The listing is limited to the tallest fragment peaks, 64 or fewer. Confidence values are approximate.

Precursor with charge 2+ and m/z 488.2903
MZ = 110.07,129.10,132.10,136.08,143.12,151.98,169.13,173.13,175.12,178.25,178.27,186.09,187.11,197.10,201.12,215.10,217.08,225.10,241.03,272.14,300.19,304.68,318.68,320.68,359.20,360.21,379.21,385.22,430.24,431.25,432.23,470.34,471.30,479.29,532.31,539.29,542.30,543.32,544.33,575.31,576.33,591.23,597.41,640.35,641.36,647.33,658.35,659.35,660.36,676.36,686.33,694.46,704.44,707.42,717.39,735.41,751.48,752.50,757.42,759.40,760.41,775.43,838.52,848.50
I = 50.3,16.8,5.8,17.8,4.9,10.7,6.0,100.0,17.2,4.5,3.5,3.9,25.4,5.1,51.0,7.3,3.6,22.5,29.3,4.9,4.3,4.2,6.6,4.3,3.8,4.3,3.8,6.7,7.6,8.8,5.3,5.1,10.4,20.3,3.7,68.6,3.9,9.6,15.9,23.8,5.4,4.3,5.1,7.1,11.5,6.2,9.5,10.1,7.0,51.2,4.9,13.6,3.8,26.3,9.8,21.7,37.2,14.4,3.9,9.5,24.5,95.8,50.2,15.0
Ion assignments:
| m/z | ion |
|---|---|
| 175.12 | y1 |
| 597.41 | y5 |
| 694.46 | y6 |
| 751.48 | y7 |
| 838.52 | y8 |
| 225.10 | b2 |
| 197.10 | a2 |
| 479.29 | precursor-H2O 2+ |
| 110.07 | imm(H) |
Assignment: HSGPPIVIR (near certain)
PTMs: none
Elemental formula: C44H74N14O11
Precursor error: -0.1 ppm
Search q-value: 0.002
Protein match: Uncharacterized protein C15orf39 (C15orf39, Q6ZRI6)
Taxon: Homo sapiens
Residues the ladder does not order: P5-I8

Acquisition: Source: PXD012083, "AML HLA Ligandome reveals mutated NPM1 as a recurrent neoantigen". Taxonomy: Homo sapiens. Recorded for this sample: clinical group: acute myeloid leukemia; extract: HLA-bound peptides (immunoprecipitation). Protease digestion: not performed. Frag. method: HCD.